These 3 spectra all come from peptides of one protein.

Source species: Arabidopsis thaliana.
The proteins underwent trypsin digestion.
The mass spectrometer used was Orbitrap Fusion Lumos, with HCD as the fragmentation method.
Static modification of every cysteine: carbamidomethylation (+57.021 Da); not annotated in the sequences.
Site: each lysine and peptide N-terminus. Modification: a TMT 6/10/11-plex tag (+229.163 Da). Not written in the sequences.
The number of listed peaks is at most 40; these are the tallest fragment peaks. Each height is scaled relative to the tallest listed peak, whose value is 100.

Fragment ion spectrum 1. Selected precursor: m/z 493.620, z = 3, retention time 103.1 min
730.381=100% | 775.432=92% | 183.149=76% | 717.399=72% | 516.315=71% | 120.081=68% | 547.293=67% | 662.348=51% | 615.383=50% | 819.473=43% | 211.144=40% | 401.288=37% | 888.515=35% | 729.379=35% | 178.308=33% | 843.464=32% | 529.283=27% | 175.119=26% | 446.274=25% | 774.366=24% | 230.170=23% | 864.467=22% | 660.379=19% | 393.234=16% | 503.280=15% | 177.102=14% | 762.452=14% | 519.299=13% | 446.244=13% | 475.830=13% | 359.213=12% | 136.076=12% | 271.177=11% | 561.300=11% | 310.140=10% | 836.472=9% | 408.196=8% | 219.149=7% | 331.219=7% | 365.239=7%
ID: ESTLGFVDLLR (high)
Annotation: 120.081 -> immonium F, 175.119 -> y1, 230.170 -> intact tag, 271.177 -> y2-17, 331.219 -> a1, 359.213 -> b1, 401.288 -> y3, 446.244 -> b2, 516.315 -> y4, 519.299 -> a3, 529.283 -> b3-18, 547.293 -> b3, 615.383 -> y5, 660.379 -> b4, 717.399 -> b5, 762.452 -> y6, 819.473 -> y7, 836.472 -> a6, 864.467 -> b6

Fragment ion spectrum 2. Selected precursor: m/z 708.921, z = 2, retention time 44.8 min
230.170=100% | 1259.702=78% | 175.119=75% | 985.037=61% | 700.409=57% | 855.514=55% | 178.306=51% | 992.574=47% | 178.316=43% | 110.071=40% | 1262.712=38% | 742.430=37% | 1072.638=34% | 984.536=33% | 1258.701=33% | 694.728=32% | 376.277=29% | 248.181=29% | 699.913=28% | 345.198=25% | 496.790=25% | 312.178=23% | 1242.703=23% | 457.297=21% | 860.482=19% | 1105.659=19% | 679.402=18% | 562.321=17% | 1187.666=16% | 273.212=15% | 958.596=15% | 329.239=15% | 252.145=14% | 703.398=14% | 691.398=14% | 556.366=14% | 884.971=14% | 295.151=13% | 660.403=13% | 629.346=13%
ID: DNGLLLHIHR (high)
Annotation: 110.071 -> immonium H, 175.119 -> y1, 230.170 -> intact tag, 295.151 -> y2-17, 312.178 -> y2, 345.198 -> b1, 496.790 -> b7^2, 562.321 -> y4, 629.346 -> b4, 699.913 -> parent-18^2, 700.409 -> parent-17^2, 742.430 -> b5, 855.514 -> b6, 958.596 -> y8, 992.574 -> b7, 1072.638 -> y9, 1105.659 -> b8

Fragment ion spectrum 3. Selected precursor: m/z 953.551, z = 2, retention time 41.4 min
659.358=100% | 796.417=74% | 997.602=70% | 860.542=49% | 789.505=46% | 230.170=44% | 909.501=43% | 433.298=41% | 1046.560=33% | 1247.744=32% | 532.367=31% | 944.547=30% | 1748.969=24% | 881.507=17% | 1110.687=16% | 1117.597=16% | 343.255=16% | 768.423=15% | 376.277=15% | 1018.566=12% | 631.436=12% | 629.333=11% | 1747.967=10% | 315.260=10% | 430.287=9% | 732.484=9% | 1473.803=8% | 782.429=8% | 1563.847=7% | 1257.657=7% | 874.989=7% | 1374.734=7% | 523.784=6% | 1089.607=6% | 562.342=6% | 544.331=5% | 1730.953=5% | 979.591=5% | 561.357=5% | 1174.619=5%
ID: LSGGDHIHAGTVVGK (high)
Annotation: 230.170 -> intact tag, 315.260 -> a1, 343.255 -> b1, 376.277 -> y1, 430.287 -> b2, 433.298 -> y2, 523.784 -> b8^2, 532.367 -> y3, 544.331 -> b4, 629.333 -> b11-18^2, 631.436 -> y4, 659.358 -> b5, 732.484 -> y5, 768.423 -> a6, 782.429 -> y14^2, 789.505 -> y6, 796.417 -> b6, 860.542 -> y7, 881.507 -> a7, 909.501 -> b7, 944.547 -> parent-18^2, 979.591 -> y8-18, 997.602 -> y8, 1018.566 -> a8, 1046.560 -> b8, 1089.607 -> a9, 1110.687 -> y9, 1117.597 -> b9, 1174.619 -> b10, 1247.744 -> y10, 1257.657 -> b11-18, 1374.734 -> b12, 1473.803 -> b13, 1563.847 -> y14

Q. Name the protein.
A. Ribulose bisphosphate carboxylase large chain (rbcL, O03042).

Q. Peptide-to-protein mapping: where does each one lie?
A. DNGLLLHIHR (286-295), LSGGDHIHAGTVVGK (320-334), ESTLGFVDLLR (340-350).

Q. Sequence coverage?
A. Covered: 36 of 479 residues = 8%.